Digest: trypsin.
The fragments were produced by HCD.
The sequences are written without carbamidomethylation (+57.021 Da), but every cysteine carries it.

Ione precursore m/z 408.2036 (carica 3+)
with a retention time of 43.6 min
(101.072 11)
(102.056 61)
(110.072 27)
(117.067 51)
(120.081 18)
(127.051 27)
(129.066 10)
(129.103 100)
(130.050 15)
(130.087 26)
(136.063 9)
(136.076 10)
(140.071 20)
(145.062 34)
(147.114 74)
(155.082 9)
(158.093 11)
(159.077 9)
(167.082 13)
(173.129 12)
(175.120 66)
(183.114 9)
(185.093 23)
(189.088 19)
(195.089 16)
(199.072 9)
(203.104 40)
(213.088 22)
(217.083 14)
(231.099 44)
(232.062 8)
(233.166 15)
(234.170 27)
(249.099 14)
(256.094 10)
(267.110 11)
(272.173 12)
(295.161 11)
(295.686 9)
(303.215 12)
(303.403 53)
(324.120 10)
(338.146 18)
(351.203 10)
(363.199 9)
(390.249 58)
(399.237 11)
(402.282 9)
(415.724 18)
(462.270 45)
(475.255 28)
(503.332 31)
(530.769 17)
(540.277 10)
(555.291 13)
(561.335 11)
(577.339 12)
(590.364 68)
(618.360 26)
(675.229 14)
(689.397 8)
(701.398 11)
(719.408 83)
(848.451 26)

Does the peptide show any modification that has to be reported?
No.

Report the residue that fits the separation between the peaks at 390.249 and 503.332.
Measured gap 113.083 versus residue mass 113.084: a match to leucine or isoleucine (L/I).

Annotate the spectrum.
175.120 y1, 303.215 y2, 390.249 y3, 503.332 y4, 590.364 y5, 295.686 y5^2+, 719.408 y6, 848.451 y7, 475.255 y8^2+, 145.062 b2, 158.093 y1-NH3, 701.398 y6-H2O, 351.203 y6-H2O^2+, 415.724 y7-H2O^2+, 530.769 y9-H2O^2+, 127.051 b2-H2O, 256.094 b3-H2O, 117.067 a2, 102.056 Imm-E

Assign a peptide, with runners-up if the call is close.
GSETEESLSKR
Estimated confidence: 99%

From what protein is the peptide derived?
Guanylate kinase (oya, Q9VTB3), residues 169 to 179.